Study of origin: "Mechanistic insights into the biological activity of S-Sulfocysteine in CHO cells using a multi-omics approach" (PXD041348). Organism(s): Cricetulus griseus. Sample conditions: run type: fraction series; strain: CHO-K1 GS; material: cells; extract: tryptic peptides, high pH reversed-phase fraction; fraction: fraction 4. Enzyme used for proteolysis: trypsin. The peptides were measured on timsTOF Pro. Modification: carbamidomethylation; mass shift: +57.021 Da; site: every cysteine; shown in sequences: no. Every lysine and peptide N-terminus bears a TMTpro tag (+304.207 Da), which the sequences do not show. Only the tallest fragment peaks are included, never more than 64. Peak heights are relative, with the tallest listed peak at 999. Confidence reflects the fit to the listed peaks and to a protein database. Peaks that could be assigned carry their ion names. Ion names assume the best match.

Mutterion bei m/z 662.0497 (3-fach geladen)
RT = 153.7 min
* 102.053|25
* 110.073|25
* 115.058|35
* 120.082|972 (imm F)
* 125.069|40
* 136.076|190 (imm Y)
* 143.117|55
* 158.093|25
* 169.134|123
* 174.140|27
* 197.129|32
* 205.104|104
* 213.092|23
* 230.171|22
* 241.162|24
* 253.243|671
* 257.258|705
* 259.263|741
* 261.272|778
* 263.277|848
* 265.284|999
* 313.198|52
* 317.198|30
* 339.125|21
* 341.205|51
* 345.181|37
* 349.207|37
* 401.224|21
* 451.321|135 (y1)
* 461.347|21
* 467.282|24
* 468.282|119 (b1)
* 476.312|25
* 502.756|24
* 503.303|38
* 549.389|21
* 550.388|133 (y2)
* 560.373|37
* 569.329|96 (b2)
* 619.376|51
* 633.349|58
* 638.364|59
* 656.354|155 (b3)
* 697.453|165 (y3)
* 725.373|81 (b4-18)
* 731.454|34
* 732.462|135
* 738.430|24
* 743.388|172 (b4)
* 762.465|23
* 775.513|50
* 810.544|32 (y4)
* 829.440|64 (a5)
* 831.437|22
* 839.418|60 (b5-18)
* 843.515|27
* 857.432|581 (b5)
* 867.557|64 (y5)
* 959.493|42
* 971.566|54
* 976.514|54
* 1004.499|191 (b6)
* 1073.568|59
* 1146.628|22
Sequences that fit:
1. YTSSNFIGLFVK | almost certain, 99%
Chemical formula: C82[13C]14H148N16[15N]4O24; Theoretical neutral mass: 1983.1326 Da; Intensity explained: 33%; Bond coverage: 11 of 11; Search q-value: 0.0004; Precursor neutral mass: 1983.127 Da; Cleavage: one end was not made by the enzyme; Stretches of unproven order: none